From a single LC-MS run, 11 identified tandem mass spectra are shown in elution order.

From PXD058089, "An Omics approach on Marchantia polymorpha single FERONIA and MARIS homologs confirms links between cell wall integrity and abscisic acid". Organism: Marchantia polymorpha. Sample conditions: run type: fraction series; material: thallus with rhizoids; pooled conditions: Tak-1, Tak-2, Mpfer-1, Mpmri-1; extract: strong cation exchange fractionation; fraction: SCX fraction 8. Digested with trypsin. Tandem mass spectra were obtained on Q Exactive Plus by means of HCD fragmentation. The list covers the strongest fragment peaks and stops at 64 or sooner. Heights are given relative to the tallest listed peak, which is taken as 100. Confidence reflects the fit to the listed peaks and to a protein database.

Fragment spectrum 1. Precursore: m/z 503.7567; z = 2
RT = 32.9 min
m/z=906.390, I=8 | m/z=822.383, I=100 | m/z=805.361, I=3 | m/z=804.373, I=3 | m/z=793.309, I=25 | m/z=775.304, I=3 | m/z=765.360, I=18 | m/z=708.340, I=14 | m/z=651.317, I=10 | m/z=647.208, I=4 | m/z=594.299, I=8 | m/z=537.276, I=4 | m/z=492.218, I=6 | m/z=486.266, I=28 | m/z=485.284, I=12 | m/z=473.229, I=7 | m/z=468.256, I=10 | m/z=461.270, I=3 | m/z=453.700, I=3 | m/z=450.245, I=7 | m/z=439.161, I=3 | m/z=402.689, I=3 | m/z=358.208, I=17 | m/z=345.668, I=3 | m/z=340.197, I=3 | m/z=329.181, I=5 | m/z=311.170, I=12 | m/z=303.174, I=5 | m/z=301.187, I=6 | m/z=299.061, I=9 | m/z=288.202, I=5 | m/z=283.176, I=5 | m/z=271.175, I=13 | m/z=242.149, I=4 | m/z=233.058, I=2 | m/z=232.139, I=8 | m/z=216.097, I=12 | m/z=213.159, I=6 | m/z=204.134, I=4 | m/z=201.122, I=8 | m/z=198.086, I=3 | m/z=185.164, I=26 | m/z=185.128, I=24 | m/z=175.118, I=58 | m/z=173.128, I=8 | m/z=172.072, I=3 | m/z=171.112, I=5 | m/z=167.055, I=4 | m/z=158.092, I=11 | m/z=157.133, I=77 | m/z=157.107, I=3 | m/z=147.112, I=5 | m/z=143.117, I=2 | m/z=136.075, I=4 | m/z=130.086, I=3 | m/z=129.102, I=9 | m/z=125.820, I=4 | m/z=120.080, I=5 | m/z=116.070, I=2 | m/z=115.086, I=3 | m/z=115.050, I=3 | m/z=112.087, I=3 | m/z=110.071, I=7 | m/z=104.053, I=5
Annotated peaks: 175.12 y1 | 232.14 y2 | 303.17 y3 | 450.25 y4 | 537.28 y5 | 594.30 y6 | 651.32 y7 | 708.34 y8 | 765.36 y9 | 822.38 y10 | 185.13 b2 | 242.15 b3 | 157.11 y1-18 | 158.09 y1-17 | 345.67 y8-18^2 | 804.37 y10-18 | 805.36 y10-17 | 402.69 y10-18^2 | 157.13 a2 | 115.05 internal-GG | 143.12 internal-LG-28 | 171.11 internal-LG | 172.07 internal-GGG | 112.09 imm(R-17) | 120.08 imm(F)
Likeliest peptide: ALGGGGGSFAGR
Posterior probability: 0.99
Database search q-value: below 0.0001 | Protein: WRKY domain-containing protein (AXG93_3846s1090, A0A176VKW7) | Observed mass: 1005.499 Da

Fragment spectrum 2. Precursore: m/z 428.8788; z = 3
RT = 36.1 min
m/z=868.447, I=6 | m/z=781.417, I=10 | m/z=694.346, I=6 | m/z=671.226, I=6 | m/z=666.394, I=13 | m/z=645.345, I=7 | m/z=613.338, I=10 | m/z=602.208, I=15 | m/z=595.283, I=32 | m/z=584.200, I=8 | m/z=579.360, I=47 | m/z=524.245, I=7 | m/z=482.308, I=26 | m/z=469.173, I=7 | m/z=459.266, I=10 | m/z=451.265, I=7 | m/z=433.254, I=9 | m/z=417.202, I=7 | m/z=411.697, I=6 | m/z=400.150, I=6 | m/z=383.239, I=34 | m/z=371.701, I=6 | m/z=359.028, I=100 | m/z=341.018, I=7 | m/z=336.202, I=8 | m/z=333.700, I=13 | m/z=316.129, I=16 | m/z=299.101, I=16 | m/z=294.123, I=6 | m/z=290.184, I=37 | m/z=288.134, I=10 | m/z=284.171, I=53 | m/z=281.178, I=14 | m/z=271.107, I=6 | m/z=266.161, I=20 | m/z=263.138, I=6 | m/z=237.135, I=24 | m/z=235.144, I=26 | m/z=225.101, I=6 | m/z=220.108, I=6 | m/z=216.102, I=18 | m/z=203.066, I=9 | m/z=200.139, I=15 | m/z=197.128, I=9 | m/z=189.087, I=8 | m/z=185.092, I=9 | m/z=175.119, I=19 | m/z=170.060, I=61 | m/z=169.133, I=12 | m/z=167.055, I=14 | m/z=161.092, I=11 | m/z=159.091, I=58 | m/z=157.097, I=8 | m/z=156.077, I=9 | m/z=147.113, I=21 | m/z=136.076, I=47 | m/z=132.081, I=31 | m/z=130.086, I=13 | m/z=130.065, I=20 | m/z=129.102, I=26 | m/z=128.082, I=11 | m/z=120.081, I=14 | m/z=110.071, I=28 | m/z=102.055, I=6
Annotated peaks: 147.11 y1 | 284.17 y2 | 383.24 y3 | 482.31 y4 | 579.36 y5 | 290.18 y5^2 | 666.39 y6 | 333.70 y6^2 | 781.42 y7 | 868.45 y8 | 316.13 b2 | 129.10 y1-18 | 130.09 y1-17 | 266.16 y2-18 | 288.13 a2 | 336.20 internal-VVH | 433.25 internal-PVVH | 102.06 imm(E) | 110.07 imm(H) | 159.09 imm(W)
Likeliest peptide: WETSDSPVVHK
Posterior probability: 0.99
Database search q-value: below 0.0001 | Protein: Tim44-like domain-containing protein (AXG93_4605s1260, A0A176WM79) | Observed mass: 1283.615 Da

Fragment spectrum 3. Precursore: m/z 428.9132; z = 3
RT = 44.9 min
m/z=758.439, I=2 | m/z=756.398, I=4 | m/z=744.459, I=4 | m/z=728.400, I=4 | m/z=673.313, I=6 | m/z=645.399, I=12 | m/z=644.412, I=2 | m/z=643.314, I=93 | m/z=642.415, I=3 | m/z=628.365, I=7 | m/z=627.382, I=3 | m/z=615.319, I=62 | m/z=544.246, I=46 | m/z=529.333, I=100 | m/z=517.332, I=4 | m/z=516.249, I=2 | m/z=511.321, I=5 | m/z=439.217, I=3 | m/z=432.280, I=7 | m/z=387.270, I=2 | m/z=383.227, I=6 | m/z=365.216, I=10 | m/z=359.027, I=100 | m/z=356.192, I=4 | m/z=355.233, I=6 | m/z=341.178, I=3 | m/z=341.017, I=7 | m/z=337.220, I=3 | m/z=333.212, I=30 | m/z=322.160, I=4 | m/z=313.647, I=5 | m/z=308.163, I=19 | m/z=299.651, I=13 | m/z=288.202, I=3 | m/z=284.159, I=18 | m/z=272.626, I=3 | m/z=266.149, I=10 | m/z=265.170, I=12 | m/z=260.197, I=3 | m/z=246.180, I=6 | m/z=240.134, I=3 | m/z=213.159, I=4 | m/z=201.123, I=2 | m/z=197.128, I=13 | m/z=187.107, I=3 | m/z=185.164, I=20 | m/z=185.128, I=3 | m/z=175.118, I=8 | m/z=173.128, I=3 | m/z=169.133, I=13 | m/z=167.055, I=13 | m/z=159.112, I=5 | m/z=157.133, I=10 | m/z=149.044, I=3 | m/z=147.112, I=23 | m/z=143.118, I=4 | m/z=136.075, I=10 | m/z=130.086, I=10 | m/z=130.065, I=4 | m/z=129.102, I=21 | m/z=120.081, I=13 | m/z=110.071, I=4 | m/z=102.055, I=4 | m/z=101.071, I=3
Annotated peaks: 147.11 y1 | 246.18 y2 | 333.21 y3 | 432.28 y4 | 529.33 y5 | 265.17 y5^2 | 642.42 y6 | 544.25 b5 | 272.63 b5^2 | 643.31 b6 | 322.16 b6^2 | 756.40 b7 | 129.10 y1-18 | 130.09 y1-17 | 511.32 y5-18 | 313.65 b6-17^2 | 516.25 a5 | 615.32 a6 | 728.40 a7 | 159.11 internal-VS-28 | 169.13 internal-PV-28 | 185.16 internal-VI-28 | 187.11 internal-VS | 197.13 internal-PV | 213.16 internal-VI | 266.15 internal-PVS-18 | 284.16 internal-PVS | 383.23 internal-PVSV
Likeliest peptide: TRDGNVIPVSVK
Posterior probability: 0.99
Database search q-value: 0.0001 | Protein: Protein groES (AXG93_3016s1000, A0A176WBN8) | Observed mass: 1283.718 Da

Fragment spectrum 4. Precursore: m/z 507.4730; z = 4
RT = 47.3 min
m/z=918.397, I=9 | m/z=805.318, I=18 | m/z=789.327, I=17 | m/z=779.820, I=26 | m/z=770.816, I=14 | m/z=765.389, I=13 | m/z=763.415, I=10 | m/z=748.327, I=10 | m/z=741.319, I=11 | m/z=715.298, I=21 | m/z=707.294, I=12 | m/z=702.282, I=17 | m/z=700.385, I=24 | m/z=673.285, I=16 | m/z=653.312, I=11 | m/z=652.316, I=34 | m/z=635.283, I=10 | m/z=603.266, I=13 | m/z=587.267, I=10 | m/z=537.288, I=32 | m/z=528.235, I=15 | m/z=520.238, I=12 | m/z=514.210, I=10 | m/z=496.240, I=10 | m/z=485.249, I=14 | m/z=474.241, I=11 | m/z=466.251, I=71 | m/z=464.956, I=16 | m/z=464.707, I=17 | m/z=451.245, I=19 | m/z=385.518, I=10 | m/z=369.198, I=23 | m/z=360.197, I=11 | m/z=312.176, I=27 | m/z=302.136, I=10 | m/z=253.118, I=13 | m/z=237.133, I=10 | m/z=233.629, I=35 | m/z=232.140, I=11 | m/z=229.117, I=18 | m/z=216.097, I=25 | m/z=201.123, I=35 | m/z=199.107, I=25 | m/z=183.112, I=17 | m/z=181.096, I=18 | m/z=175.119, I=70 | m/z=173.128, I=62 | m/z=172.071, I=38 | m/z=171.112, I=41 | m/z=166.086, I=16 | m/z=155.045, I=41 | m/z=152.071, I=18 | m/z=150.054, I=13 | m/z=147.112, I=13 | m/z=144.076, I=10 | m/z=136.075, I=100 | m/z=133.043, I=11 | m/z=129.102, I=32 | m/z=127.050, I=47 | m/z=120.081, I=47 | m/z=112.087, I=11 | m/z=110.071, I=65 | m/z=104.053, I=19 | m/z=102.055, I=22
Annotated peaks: 175.12 y1 | 312.18 y2 | 603.27 y5 | 302.14 y5^2 | 805.32 y7 | 528.24 y9^2 | 385.52 y10^3 | 635.28 y11^2 | 715.30 y12^2 | 779.82 y13^2 | 464.71 y16^4 | 172.07 b2 | 741.32 b14^2 | 496.24 y9-64^2 | 770.82 y13-18^2 | 155.05 b2-17 | 144.08 a2 | 102.06 imm(E) | 104.05 imm(M) | 110.07 imm(H) | 112.09 imm(R-17) | 133.04 imm(C(cam)) | 464.96 y16^4 isotope
Likeliest peptide: GNPTVEC[Carbamidomethyl]DVHLSDGSM[Oxidation]HR
Posterior probability: 0.99
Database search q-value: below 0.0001 | Protein: phosphopyruvate hydratase (AXG93_1783s1050, A0A176VF03) | Observed mass: 2025.863 Da

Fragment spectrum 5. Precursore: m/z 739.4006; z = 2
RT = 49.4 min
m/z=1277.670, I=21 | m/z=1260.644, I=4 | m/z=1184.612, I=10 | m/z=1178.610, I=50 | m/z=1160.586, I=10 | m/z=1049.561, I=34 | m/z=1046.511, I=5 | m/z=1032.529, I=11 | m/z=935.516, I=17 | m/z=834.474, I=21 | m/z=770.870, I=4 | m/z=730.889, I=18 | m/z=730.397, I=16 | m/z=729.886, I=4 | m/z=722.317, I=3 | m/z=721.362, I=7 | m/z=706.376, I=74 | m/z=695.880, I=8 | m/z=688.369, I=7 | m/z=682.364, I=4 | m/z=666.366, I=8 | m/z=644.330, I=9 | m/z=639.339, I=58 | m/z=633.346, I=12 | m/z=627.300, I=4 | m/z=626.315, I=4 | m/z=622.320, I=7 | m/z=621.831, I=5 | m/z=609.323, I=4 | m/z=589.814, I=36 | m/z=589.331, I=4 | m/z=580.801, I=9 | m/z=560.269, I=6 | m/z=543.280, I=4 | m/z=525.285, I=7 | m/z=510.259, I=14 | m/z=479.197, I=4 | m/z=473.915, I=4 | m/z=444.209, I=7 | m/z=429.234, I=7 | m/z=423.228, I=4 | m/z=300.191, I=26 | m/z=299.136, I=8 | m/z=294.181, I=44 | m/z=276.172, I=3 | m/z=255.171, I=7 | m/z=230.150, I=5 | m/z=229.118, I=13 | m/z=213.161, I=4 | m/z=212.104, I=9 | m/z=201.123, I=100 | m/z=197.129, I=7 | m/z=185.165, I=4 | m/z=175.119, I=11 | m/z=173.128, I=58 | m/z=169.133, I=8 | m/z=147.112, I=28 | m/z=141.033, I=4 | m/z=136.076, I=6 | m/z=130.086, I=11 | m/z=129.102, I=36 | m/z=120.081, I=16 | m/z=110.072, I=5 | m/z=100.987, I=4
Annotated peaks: 147.11 y1 | 294.18 y2 | 510.26 y4 | 609.32 y5 | 706.38 y6 | 834.47 y7 | 935.52 y8 | 1049.56 y9 | 525.29 y9^2 | 1178.61 y10 | 1277.67 y11 | 639.34 y11^2 | 695.88 y12^2 | 201.12 b2 | 300.19 b3 | 429.23 b4 | 543.28 b5 | 644.33 b6 | 1184.61 b11 | 129.10 y1-18 | 130.09 y1-17 | 276.17 y2-18 | 688.37 y6-18 | 1032.53 y9-17 | 1160.59 y10-18 | 580.80 y10-18^2 | 1260.64 y11-17 | 626.32 b6-18 | 627.30 b6-17 | 173.13 a2 | 730.40 p-18^2 | 730.89 p-17^2 | 169.13 internal-PV-28 | 185.17 internal-LV-28 | 197.13 internal-PV | 213.16 internal-LV | 229.12 internal-VE | 230.15 internal-TK | 444.21 internal-VENT | 560.27 internal-PVSEF | 120.08 imm(F)
Likeliest peptide: SLVENTKPVSEFK
Posterior probability: 0.99
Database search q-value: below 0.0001 | Protein: DJ-1/PfpI domain-containing protein (AXG93_2841s1030, A0A176WR29) | Observed mass: 1476.787 Da

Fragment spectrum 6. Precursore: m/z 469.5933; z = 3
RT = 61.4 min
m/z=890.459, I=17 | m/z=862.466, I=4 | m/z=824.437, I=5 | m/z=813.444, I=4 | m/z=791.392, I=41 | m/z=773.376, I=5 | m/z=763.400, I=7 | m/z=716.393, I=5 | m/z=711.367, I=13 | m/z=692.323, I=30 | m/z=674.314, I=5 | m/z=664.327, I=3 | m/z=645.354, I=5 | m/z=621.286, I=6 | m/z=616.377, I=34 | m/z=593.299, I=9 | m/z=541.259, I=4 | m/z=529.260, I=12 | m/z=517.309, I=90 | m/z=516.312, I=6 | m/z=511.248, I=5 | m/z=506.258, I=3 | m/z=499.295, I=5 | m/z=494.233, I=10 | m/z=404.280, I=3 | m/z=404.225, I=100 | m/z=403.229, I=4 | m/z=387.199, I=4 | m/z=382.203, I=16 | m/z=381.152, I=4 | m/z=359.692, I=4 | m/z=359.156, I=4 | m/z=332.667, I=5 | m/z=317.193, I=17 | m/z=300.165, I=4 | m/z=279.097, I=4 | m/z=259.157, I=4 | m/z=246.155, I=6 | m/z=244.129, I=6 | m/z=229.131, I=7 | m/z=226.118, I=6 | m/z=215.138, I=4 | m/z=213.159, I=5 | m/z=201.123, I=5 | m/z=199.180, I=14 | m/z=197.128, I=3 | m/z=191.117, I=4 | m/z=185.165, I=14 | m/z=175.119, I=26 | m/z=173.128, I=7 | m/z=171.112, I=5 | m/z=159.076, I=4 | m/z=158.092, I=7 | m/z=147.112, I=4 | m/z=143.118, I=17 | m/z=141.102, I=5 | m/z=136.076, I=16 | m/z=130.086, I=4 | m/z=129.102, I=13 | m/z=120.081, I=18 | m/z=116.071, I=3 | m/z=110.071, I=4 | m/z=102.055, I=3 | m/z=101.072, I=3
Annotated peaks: 175.12 y1 | 246.16 y2 | 317.19 y3 | 404.23 y4 | 517.31 y5 | 259.16 y5^2 | 616.38 y6 | 171.11 b2 | 529.26 b5 | 692.32 b6 | 791.39 b7 | 890.46 b8 | 158.09 y1-17 | 229.13 y2-17 | 300.17 y3-17 | 387.20 y4-17 | 499.30 y5-18 | 511.25 b5-18 | 674.31 b6-18 | 773.38 b7-18 | 143.12 a2 | 664.33 a6 | 763.40 a7 | 862.47 a8 | 159.08 internal-SA | 173.13 internal-LS-28 | 185.17 internal-VL-28 | 201.12 internal-LS | 213.16 internal-VL | 244.13 internal-DK | 279.10 internal-DY | 359.16 internal-DKD | 506.26 internal-KDYV | 136.08 imm(Y)
Likeliest peptide: GIDKDYVVLSAAR
Posterior probability: 0.99
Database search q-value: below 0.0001 | Observed mass: 1405.758 Da

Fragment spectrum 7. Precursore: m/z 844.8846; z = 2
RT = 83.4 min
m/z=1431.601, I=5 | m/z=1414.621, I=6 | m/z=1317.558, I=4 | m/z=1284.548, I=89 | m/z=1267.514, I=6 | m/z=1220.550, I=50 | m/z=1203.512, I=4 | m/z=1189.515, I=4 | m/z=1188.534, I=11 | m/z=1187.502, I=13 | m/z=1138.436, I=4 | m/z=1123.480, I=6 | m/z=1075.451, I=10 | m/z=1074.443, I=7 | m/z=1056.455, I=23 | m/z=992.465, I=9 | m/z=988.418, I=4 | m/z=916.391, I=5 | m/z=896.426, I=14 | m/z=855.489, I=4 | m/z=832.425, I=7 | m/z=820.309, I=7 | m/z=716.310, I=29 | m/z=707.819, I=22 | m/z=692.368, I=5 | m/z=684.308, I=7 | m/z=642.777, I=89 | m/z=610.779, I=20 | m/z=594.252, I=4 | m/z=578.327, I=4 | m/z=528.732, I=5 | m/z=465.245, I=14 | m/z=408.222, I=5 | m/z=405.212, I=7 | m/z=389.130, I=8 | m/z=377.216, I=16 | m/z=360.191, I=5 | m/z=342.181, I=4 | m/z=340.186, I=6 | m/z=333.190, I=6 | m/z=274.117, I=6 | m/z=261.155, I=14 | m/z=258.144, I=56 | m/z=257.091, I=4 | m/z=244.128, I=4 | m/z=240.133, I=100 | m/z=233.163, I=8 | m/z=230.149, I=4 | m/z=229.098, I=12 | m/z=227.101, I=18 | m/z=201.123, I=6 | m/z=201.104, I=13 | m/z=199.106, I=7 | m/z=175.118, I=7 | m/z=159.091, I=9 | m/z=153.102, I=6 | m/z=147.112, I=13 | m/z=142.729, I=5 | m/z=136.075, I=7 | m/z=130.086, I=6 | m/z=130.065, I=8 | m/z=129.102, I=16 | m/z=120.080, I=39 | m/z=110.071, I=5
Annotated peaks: 147.11 y1 | 261.16 y2 | 408.22 y3 | 465.25 y4 | 578.33 y5 | 692.37 y6 | 896.43 y8 | 1056.46 y9 | 528.73 y9^2 | 1187.50 y10 | 594.25 y10^2 | 1284.55 y11 | 642.78 y11^2 | 716.31 y12^2 | 258.14 b3 | 405.21 b4 | 129.10 y1-18 | 130.09 y1-17 | 244.13 y2-17 | 832.43 y8-64 | 1220.55 y11-64 | 1267.51 y11-17 | 610.78 y11-64^2 | 684.31 y12-64^2 | 240.13 b3-18 | 230.15 a3 | 377.22 a4 | 201.10 internal-PM-28 | 201.12 internal-SL | 229.10 internal-PM | 389.13 internal-PMC[Carbamidomethyl] | 120.08 imm(F)
Likeliest peptide: GSLFPMC[Carbamidomethyl]GM[Oxidation]NLGFNK
Posterior probability: 0.99
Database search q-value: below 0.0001 | Observed mass: 1687.755 Da

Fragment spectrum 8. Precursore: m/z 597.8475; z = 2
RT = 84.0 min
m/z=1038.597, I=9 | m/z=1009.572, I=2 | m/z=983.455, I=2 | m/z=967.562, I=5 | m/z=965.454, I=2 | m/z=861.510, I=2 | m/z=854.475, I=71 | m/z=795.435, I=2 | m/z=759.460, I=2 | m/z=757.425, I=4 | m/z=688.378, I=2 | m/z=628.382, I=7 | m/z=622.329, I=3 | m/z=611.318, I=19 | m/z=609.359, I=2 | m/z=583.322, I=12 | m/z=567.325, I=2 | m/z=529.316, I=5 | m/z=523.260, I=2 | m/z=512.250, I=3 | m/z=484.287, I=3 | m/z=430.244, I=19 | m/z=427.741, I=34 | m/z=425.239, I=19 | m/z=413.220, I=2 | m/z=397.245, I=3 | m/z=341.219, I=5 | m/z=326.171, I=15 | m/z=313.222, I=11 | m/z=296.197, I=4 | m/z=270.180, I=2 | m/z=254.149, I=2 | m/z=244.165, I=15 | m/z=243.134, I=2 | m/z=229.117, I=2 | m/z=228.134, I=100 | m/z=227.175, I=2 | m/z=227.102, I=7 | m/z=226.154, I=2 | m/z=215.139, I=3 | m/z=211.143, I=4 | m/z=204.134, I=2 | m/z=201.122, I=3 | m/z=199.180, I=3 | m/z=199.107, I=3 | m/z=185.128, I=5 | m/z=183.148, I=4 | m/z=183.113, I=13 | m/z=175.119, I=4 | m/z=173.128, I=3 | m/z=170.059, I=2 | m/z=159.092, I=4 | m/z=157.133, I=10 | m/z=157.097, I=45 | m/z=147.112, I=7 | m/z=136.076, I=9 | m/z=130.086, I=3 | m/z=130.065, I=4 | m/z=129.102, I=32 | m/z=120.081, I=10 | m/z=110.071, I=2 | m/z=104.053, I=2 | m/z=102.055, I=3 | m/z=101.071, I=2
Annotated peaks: 147.11 y1 | 244.17 y2 | 430.24 y3 | 529.32 y4 | 628.38 y5 | 757.43 y6 | 854.48 y7 | 427.74 y7^2 | 967.56 y8 | 484.29 y8^2 | 1038.60 y9 | 157.10 b2 | 228.13 b3 | 341.22 b4 | 130.09 y1-17 | 226.15 y2-18 | 413.22 y3-17 | 129.10 a2 | 313.22 a4 | 157.13 internal-AL-28 | 183.15 internal-LP-28 | 185.13 internal-AL | 199.11 internal-PE-28 | 201.12 internal-EV-28 | 211.14 internal-LP | 227.10 internal-PE | 229.12 internal-EV | 326.17 internal-PEV | 425.24 internal-PEVV | 611.32 internal-PEVVW | 102.06 imm(E) | 159.09 imm(W)
Likeliest peptide: GVALPEVVWPK
Posterior probability: 0.99
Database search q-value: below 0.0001 | Observed mass: 1193.680 Da

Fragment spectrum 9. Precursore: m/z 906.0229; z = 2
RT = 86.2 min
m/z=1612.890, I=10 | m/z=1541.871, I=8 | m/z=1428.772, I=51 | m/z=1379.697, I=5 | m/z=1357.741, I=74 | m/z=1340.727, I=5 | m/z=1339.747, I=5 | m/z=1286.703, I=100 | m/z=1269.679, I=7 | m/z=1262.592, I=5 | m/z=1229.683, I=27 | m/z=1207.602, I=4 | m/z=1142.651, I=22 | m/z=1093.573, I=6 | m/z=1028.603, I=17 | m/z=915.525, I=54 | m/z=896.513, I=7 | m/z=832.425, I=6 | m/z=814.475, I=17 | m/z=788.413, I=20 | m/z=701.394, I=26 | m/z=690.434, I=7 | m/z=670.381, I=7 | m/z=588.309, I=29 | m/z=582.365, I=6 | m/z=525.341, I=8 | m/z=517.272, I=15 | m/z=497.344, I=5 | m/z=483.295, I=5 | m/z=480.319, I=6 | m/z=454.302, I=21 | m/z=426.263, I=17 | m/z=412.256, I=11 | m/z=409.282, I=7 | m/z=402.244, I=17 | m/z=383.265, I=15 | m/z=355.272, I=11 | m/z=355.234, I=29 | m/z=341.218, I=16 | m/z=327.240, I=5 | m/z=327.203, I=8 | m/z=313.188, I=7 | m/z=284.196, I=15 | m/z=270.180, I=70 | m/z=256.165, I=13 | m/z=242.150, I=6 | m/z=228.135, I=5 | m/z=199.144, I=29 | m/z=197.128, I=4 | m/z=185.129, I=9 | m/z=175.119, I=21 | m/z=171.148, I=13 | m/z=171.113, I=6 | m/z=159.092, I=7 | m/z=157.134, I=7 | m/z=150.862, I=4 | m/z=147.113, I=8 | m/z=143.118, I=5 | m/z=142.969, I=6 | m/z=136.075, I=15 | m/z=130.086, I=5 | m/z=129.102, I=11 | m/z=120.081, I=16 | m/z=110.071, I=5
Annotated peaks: 175.12 y1 | 402.24 y3 | 517.27 y4 | 588.31 y5 | 701.39 y6 | 814.48 y7 | 915.53 y8 | 1028.60 y9 | 1142.65 y10 | 1229.68 y11 | 1286.70 y12 | 1357.74 y13 | 1428.77 y14 | 1541.87 y15 | 1612.89 y16 | 199.14 b2 | 270.18 b3 | 383.27 b4 | 454.30 b5 | 525.34 b6 | 582.37 b7 | 896.51 b10 | 1269.68 y12-17 | 171.15 a2 | 355.27 a4 | 497.34 a6 | 143.12 internal-VA-28 | 157.13 internal-AL-28 | 171.11 internal-VA | 185.13 internal-AL | 228.14 internal-NI | 256.17 internal-ALA | 284.20 internal-VAL | 313.19 internal-LAAG | 327.20 internal-ALAA | 355.23 internal-VALA
Likeliest peptide: VVALAAGSNITLLADQVR
Posterior probability: 0.99
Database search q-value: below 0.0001 | Observed mass: 1810.031 Da

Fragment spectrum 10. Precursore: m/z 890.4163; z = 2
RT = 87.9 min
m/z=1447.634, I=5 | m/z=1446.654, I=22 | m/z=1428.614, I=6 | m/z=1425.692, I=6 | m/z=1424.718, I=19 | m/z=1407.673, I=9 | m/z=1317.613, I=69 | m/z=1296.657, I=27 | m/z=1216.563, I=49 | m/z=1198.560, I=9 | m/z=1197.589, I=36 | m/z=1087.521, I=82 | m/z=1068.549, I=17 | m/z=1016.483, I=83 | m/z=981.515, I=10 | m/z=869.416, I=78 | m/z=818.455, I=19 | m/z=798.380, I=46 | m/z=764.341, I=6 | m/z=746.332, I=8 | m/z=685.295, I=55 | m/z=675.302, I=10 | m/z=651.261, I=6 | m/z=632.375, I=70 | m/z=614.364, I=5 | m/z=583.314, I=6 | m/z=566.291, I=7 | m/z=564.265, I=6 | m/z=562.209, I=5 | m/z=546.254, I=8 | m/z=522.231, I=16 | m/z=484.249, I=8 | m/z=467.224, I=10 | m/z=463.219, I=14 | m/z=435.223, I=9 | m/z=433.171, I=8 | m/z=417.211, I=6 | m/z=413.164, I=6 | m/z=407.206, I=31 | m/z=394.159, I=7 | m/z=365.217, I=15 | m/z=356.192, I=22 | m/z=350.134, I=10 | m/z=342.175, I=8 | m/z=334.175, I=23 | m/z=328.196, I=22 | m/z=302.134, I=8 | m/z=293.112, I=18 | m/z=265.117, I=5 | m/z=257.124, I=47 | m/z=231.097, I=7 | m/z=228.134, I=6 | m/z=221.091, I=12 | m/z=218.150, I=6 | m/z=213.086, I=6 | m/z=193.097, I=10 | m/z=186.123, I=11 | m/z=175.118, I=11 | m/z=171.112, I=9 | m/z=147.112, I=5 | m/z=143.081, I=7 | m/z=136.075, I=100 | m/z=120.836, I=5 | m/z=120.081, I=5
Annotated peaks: 175.12 y1 | 407.21 y3 | 522.23 y4 | 685.30 y5 | 798.38 y6 | 869.42 y7 | 1016.48 y8 | 1087.52 y9 | 1216.56 y10 | 1317.61 y11 | 1446.65 y12 | 171.11 b2 | 334.18 b3 | 463.22 b4 | 564.27 b5 | 764.34 b7 | 1198.56 y10-18 | 546.25 b5-18 | 675.30 b6-18 | 746.33 b7-18 | 435.22 a4 | 193.10 internal-GY-28 | 213.09 internal-ET-18 | 221.09 internal-GY | 231.10 internal-ET | 265.12 internal-YE-28 | 293.11 internal-YE | 302.13 internal-TEA | 350.13 internal-GYE | 394.16 internal-YET | 120.08 imm(F) | 136.08 imm(Y)
Likeliest peptide: LGYETEAFAIYDTMR
Posterior probability: 0.99
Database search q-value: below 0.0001 | Observed mass: 1778.818 Da
Probable second peptide in the scan: AANVQVESYWPGLFAK [z=2] - 143.08 b2 | 147.11 y1 | 218.15 y2 | 257.12 b3 | 356.19 b4 | 365.22 y3 | 484.25 b5 | 583.31 b6 | 632.38 y6 | 818.46 y7 | 981.52 y8 | 1068.55 y9 | 1197.59 y10 | 1296.66 y11 | 1424.72 y12

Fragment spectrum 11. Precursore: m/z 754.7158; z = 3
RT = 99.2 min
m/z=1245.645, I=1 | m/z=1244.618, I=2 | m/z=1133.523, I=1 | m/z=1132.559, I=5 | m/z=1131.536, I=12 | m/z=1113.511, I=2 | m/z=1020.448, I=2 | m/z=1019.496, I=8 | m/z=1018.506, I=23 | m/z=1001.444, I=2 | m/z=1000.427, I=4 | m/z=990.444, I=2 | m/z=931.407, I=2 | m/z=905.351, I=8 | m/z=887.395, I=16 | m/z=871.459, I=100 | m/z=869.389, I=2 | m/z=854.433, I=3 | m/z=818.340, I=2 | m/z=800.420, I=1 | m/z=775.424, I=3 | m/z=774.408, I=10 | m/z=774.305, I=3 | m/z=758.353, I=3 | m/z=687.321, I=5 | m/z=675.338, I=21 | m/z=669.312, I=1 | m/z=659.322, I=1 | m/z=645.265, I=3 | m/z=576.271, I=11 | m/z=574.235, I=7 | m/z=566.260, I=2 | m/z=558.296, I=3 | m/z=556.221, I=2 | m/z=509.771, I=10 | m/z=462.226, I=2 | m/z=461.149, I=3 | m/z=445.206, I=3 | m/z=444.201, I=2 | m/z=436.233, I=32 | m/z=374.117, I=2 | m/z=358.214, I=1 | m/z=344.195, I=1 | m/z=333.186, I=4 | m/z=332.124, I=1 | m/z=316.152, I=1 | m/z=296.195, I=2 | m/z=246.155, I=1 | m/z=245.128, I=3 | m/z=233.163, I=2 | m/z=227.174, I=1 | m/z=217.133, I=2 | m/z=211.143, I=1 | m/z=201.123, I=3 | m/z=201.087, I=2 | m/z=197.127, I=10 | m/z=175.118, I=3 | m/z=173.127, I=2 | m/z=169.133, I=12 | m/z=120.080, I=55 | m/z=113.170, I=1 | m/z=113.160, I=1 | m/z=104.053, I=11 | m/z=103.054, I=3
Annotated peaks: 175.12 y1 | 246.16 y2 | 333.19 y3 | 462.23 y4 | 576.27 y5 | 675.34 y6 | 774.41 y7 | 871.46 y8 | 436.23 y8^2 | 509.77 y9^2 | 201.12 b2 | 316.15 b3 | 574.24 b5 | 687.32 b6 | 758.35 b7 | 887.40 b8 | 445.21 y4-17 | 854.43 y8-17 | 556.22 b5-18 | 669.31 b6-18 | 869.39 b8-18 | 1000.43 b9-18 | 1113.51 b10-18 | 173.13 a2 | 659.32 a6 | 169.13 internal-PV-28 | 197.13 internal-PV | 201.09 internal-AE | 217.13 internal-FP-28 | 227.17 internal-LL | 245.13 internal-FP | 296.20 internal-PVV | 332.12 internal-AEM | 344.20 internal-FPV | 358.21 internal-MLL | 374.12 internal-DEE | 461.15 internal-SDEE | 104.05 imm(M) | 120.08 imm(F)
Likeliest peptide: ISDEEIAEMLLFPVVNESAR
Posterior probability: 0.99
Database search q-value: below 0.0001 | Observed mass: 2261.126 Da